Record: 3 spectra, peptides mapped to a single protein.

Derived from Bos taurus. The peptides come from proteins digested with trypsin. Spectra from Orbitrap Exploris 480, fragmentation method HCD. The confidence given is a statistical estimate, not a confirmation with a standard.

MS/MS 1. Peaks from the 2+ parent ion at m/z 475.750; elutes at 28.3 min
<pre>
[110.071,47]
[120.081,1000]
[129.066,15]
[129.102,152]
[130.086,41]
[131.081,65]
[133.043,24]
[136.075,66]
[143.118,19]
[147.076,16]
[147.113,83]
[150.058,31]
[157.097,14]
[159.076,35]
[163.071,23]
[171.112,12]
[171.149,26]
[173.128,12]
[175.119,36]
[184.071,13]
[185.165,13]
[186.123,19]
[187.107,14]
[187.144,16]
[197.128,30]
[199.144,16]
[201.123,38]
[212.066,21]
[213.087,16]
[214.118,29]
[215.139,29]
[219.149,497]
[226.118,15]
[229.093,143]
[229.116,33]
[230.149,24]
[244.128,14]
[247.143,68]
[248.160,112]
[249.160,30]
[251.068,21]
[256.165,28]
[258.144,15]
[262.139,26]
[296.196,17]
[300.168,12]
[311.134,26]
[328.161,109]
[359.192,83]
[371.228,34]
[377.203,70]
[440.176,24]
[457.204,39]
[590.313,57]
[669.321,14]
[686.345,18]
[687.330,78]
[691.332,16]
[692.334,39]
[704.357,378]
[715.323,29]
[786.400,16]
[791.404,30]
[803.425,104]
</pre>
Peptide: FVNNVETK [0.99]
Marked peaks:
- imm(F), 120.081
- y1-H2O, 129.102
- y1-NH3, 130.086
- y1, 147.113
- VN-CO internal, 186.123
- VE-CO internal, 201.123
- VN internal, 214.118
- a2, 219.149
- NN internal, 229.093
- VE internal, 229.116
- y2-H2O, 230.149
- b2, 247.143
- y2, 248.160
- VNN internal, 328.161
- y3-H2O, 359.192
- y3, 377.203
- NNVE internal, 457.204
- y5, 590.313
- y6-H2O, 686.345
- y6-NH3, 687.330
- y6, 704.357
- y7-NH3, 786.400
- y7, 803.425

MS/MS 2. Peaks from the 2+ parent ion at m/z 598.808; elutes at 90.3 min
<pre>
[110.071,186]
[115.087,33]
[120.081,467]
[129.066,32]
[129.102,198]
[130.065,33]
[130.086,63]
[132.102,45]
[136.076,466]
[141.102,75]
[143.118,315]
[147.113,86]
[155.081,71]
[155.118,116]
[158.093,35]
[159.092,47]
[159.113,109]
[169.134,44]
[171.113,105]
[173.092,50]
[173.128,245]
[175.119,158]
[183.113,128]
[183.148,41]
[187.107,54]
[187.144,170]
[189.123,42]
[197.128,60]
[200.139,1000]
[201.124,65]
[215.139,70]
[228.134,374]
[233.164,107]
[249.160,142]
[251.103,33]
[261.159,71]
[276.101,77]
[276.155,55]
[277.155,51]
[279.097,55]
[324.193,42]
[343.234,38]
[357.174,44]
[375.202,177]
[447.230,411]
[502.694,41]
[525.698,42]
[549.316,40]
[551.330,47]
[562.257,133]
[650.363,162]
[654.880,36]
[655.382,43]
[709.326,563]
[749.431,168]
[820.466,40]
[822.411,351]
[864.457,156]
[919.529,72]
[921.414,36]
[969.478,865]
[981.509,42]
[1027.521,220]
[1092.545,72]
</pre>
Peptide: NIFIFDGSQR [0.99]
Marked peaks:
- imm(F), 120.081
- y1-NH3, 158.093
- y1, 175.119
- a2, 200.139
- b2, 228.134
- IF-CO internal, 233.164
- IF internal, 261.159
- b3, 375.202
- y4, 447.230
- y5, 562.257
- y6, 709.326
- y7, 822.411
- y8, 969.478

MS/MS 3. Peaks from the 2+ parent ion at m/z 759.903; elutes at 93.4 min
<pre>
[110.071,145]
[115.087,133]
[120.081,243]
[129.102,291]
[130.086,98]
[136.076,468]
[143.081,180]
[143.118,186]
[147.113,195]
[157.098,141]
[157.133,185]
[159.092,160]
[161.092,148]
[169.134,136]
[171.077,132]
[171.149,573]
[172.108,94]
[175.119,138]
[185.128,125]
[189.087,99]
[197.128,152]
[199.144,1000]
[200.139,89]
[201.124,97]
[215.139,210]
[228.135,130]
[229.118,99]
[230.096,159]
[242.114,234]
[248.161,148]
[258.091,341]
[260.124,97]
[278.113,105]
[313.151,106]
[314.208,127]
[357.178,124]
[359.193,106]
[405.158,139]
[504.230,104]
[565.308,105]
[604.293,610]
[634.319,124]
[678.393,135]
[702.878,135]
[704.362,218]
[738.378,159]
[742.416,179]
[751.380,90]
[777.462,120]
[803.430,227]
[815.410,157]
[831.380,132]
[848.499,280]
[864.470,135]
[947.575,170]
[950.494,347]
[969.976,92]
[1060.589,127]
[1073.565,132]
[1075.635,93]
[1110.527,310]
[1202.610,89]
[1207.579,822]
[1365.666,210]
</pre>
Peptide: VVIPC(+57.02)FVNNVETK [0.99]
Marked peaks:
- imm(F), 120.081
- y1-H2O, 129.102
- y1-NH3, 130.086
- y1, 147.113
- a2, 171.149
- b2, 199.144
- y2, 248.161
- y3-H2O, 359.193
- PC(+57.02)F internal, 405.158
- PC(+57.02)FV internal, 504.230
- y10 2+, 604.293
- y6, 704.362
- y7, 803.430
- y8, 950.494
- y9, 1110.527
- y10, 1207.579

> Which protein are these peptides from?
Leukocyte surface antigen CD47 (CD47, Q9N0K1).

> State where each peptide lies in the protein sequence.
VVIPCFVNNVETK (37-49), FVNNVETK (42-49), NIFIFDGSQR (64-73).

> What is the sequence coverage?
Residues covered: 23; residues in the protein: 303; coverage: 8%.